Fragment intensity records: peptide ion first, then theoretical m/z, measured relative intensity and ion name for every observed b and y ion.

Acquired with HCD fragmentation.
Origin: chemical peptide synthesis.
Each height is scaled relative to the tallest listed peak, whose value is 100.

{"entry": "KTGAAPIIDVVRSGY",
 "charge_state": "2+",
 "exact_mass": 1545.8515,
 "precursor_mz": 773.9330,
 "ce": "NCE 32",
 "msms": [[182.081, 3.0, "y1"], [230.150, 6.0, "b2"], [287.171, 2.0, "b3"], [358.208, 8.0, "b4"], [429.246, 29.0, "b5"], [482.236, 4.0, "y4"], [526.298, 2.0, "b6"], [559.814, 5.0, "y10 2+"], [581.304, 4.0, "y5"], [611.369, 3.0, "b12 2+"], [639.382, 4.0, "b7"], [680.373, 21.0, "y6"], [752.466, 3.0, "b8"], [795.400, 12.0, "y7"], [867.493, 4.0, "b9"], [908.484, 14.0, "y8"], [1021.568, 6.0, "y9"], [1118.620, 100.0, "y10"], [1189.658, 20.0, "y11"], [1260.695, 4.0, "y12"], [1317.716, 24.0, "y13"], [1418.764, 19.0, "y14"]]}

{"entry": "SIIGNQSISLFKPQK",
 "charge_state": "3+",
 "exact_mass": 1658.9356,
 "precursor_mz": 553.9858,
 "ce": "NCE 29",
 "msms": [[147.113, 5.0, "y1"], [201.123, 43.0, "b2"], [314.207, 4.0, "b3"], [372.224, 33.0, "y3"], [424.255, 4.0, "y7 2+"], [500.319, 11.0, "y4"], [524.313, 3.0, "y9 2+"], [588.343, 7.0, "y10 2+"], [613.330, 3.0, "b6"], [645.364, 13.0, "y11 2+"], [647.388, 13.0, "y5"], [673.875, 74.0, "y12 2+"], [700.362, 3.0, "b7"], [730.417, 100.0, "y13 2+"], [760.472, 8.0, "y6"], [847.504, 36.0, "y7"], [960.588, 13.0, "y8"], [1047.620, 16.0, "y9"], [1175.678, 2.0, "y10"]]}

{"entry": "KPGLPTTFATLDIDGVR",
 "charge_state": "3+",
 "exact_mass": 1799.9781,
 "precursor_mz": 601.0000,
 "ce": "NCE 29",
 "msms": [[175.119, 8.0, "y1"], [226.155, 2.0, "b2"], [280.164, 1.0, "y5 2+"], [331.209, 27.0, "y3"], [394.219, 4.0, "y7 2+"], [396.261, 16.0, "b4"], [421.742, 3.0, "b8 2+"], [444.743, 2.0, "y8 2+"], [446.236, 29.0, "y4"], [457.261, 6.0, "b9 2+"], [507.785, 8.0, "b10 2+"], [559.320, 31.0, "y5"], [564.327, 2.0, "b11 2+"], [594.361, 4.0, "b6"], [621.840, 5.0, "b12 2+"], [674.347, 100.0, "y6"], [678.382, 2.0, "b13 2+"], [695.409, 18.0, "b7"], [703.370, 1.0, "y13 2+"], [787.431, 29.0, "y7"], [788.422, 11.0, "y15 2+"], [836.949, 1.0, "y16 2+"], [842.477, 16.0, "b8"], [888.479, 28.0, "y8"], [913.514, 18.0, "b9"], [959.516, 11.0, "y9"], [1014.562, 13.0, "b10"], [1106.584, 2.0, "y10"], [1242.673, 3.0, "b12"]]}

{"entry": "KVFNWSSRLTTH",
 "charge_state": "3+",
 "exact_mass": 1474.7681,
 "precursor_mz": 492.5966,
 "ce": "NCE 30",
 "msms": [[156.077, 100.0, "y1"], [228.171, 9.2, "b2"], [257.124, 12.6, "y2"], [314.182, 2.3, "y5 2+"], [357.698, 2.3, "y6 2+"], [358.172, 4.6, "y3"], [375.239, 3.4, "b3"], [401.214, 6.9, "y7 2+"], [471.256, 3.4, "y4"], [489.282, 3.4, "b4"], [494.254, 25.3, "y8 2+"], [503.267, 3.4, "b8 2+"], [551.275, 34.5, "y9 2+"], [610.333, 5.7, "b10 2+"], [624.810, 97.7, "y10 2+"], [627.357, 9.2, "y5"], [660.857, 10.3, "b11 2+"], [674.344, 46.0, "y11 2+"], [714.389, 13.8, "y6"], [801.421, 16.1, "y7"], [987.501, 8.0, "y8"], [1101.544, 4.6, "y9"]]}

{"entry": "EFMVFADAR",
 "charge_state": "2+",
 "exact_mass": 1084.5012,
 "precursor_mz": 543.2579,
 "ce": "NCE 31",
 "msms": [[175.119, 6.0, "y1"], [246.156, 54.0, "y2"], [277.118, 33.0, "b2"], [290.148, 1.0, "y5 2+"], [361.183, 7.0, "y3"], [408.159, 10.0, "b3"], [432.220, 23.0, "y4"], [579.289, 100.0, "y5"], [678.357, 47.0, "y6"], [809.397, 38.0, "y7"]]}

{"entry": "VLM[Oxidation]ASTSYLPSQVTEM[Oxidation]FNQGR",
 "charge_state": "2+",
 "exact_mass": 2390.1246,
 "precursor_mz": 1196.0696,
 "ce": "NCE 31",
 "msms": [[175.119, 5.0, "y1"], [213.160, 6.0, "b2"], [232.140, 10.0, "y2"], [360.199, 24.0, "y3"], [431.232, 15.0, "b4"], [474.242, 9.0, "y4"], [518.264, 8.0, "b5"], [619.312, 3.0, "b6"], [621.310, 8.0, "y5"], [706.344, 6.0, "b7"], [761.870, 1.0, "y13 2+"], [768.346, 10.0, "y6"], [869.407, 7.0, "b8"], [897.388, 4.0, "y7"], [937.441, 2.0, "y16 2+"], [982.491, 6.0, "b9"], [998.436, 13.0, "y8"], [1097.504, 6.0, "y9"], [1225.563, 2.0, "y10"], [1312.595, 4.0, "y11"], [1409.648, 100.0, "y12"], [1522.732, 20.0, "y13"], [1623.793, 3.0, "b15"], [1685.795, 8.0, "y14"], [1772.827, 7.0, "y15"], [1873.875, 3.0, "y16"], [1960.907, 2.0, "y17"]]}